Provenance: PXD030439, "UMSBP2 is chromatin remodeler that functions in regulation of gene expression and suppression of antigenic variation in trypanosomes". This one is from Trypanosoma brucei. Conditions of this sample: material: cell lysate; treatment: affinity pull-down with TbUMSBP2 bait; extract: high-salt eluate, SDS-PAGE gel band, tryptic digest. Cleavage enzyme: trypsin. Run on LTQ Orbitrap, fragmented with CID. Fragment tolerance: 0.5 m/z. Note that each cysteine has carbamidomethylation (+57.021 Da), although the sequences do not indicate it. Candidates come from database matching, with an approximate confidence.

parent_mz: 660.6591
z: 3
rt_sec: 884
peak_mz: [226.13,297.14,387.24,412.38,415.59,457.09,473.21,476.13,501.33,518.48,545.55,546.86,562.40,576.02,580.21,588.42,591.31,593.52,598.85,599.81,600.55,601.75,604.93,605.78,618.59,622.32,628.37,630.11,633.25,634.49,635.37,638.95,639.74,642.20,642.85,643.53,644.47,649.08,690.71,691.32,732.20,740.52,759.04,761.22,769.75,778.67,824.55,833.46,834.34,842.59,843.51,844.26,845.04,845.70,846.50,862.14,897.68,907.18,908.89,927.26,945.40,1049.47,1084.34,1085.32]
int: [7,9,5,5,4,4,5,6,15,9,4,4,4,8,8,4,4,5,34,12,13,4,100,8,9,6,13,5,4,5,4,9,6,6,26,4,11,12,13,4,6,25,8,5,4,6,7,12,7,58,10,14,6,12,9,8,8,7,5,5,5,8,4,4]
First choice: APKPAPKDDDDDDVPKEK - almost certain
Mods: none
Observed mass: 1978.955 Da
Order not shown by the fragments: A1-P2, P4-P6, K7-D8, P15-K18
Assignments: 297.14 is b3, 501.33 is y4, 518.48 is b10++, 562.40 is b6, 576.02 is b11++, 588.42 is y10++, 598.85 is y16-H2O+++, 600.55 is y5, 601.75 is y5 iso1, 604.93 is y16+++, 690.71 is b13++ or b7, 740.52 is b14++, 833.46 is y15-H2O++, 842.59 is y15++, 844.26 is b16-H2O++, 897.68 is y16-H2O++, 945.40 is y8